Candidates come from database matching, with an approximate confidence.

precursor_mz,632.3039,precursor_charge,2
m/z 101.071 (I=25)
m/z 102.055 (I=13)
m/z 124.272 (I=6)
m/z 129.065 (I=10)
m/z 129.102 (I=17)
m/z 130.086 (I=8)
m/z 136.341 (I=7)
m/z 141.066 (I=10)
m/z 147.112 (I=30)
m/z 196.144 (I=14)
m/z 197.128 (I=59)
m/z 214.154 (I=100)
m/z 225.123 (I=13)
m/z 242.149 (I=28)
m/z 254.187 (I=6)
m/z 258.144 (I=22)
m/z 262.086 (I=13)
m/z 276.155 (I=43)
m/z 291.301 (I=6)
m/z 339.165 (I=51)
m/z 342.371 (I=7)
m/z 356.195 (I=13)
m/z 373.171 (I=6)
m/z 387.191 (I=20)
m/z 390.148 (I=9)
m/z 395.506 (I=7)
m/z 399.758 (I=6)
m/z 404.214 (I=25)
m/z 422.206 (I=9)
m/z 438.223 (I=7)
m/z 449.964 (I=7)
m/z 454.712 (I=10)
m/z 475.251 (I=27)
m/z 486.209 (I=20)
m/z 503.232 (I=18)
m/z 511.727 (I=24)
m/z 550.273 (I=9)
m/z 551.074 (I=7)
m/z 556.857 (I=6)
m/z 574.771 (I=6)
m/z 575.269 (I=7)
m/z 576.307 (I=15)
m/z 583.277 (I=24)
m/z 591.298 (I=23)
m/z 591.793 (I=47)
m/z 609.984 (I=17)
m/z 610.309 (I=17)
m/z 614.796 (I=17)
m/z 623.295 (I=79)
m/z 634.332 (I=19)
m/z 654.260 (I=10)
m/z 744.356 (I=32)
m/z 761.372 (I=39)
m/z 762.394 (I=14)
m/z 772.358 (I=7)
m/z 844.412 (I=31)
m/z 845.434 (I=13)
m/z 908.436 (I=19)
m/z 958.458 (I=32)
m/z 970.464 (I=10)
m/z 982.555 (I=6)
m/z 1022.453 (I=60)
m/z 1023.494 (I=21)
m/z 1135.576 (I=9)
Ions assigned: 147.112 -> y1 +K; 276.155 -> y2 +E; 404.214 -> y3 +Q; 475.251 -> y4 +A; 576.307 -> y5 +T; 761.372 -> y7 +QG; 454.712 -> y8++ +M(ox); 1022.453 -> y9 +N; 511.727 -> y9++; 242.149 -> b2 +QL; 356.195 -> b3 +N; 503.232 -> b4 +M(ox); 129.102 -> y1-H2O; 130.086 -> y1-NH3; 258.144 -> y2-H2O; 387.191 -> y3-NH3; 744.356 -> y7-NH3; 844.412 -> y8-CH4SO; 958.458 -> y9-CH4SO; 225.123 -> b2-NH3; 339.165 -> b3-NH3; 486.209 -> b4-NH3; 101.071 -> a1; 214.154 -> a2; 623.295 -> precursor-H2O++; 262.086 -> int(NM(ox)); 102.055 -> Imm-E
Assignment: QLNM(ox)QGTAQEK - near certain
Precursor neutral mass: 1262.593 Da

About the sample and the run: In terms of species, the sample is from Homo sapiens. The digest was prepared with trypsin. Frag. method: HCD.